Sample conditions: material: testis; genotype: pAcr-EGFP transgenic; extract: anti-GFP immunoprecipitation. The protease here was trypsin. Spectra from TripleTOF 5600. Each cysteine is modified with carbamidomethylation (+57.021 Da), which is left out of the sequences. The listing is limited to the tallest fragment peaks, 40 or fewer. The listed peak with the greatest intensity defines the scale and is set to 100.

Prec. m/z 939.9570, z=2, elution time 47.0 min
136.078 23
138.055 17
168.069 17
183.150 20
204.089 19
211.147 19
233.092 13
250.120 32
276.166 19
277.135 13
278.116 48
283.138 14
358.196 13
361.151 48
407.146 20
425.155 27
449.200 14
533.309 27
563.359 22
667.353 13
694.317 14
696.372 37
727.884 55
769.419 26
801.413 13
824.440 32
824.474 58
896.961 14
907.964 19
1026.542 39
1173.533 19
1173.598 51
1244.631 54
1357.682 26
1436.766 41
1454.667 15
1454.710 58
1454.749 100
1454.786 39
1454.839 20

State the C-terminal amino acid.
It is arginine (R).

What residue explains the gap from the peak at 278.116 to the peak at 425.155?
gap=147.039; residue=methionine (M) with oxidation; residue mass=147.035

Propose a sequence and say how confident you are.
1. NYM[Oxidation]PLAFSDKYSLGTR [0.99]

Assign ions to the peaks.
1454.75	y13+
824.47	y7+
727.88	y13++
1244.63	y11+
1173.60	y10+
278.12	b2+
361.15	b3-CH4SO+
1436.77	y13-H2O+
1026.54	y9+
696.37	y6+
250.12	a2+
425.16	b3+
533.31	y5+
136.08	Y immonium
183.15	int. PL-CO
407.15	b3-H2O+
907.96	prec-CH4SO++
211.15	int. PL
276.17	y2+
801.41	y14++

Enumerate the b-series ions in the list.
b2 and b3.

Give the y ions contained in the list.
y2, y5, y6, y7, y9, y10, y11, y13 and y14.

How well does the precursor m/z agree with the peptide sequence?
The calculated m/z comes out at 939.9564, for an error of +0.7 ppm.